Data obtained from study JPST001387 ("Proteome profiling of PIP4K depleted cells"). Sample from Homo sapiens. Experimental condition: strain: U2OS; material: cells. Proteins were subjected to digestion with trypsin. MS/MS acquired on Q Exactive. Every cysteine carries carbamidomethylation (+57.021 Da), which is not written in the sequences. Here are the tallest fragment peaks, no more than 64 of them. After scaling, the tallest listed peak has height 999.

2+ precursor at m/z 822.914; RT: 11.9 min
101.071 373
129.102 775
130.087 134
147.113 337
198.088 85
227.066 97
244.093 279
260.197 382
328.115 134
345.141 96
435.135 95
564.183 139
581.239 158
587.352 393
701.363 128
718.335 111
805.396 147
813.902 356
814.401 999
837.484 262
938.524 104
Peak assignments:
ion	m/z
y(1) +K	147.11
y(2) +L	260.20
y(5) +AQQ	587.35
b(2) +QD	244.09
b(3) +T	345.14
y(1)-H2O	129.10
y(1)-NH3	130.09
b(2)-NH3	227.07
b(3)-NH3	328.12
a(1)	101.07
parent-H2O 2+	813.90
parent-NH3 2+	814.40
Interpretation: QDTSSSTTHLAQQLK
Estimated probability: 0.99
Modifications: none
Molecular formula: C67H113N21O27
Monoisotopic mass: 1643.8115 Da
Explained intensity: 78%
Bond coverage: 5 of 14
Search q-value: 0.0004
Source protein: Anillin (ANLN, Q9NQW6)
Location: 414-428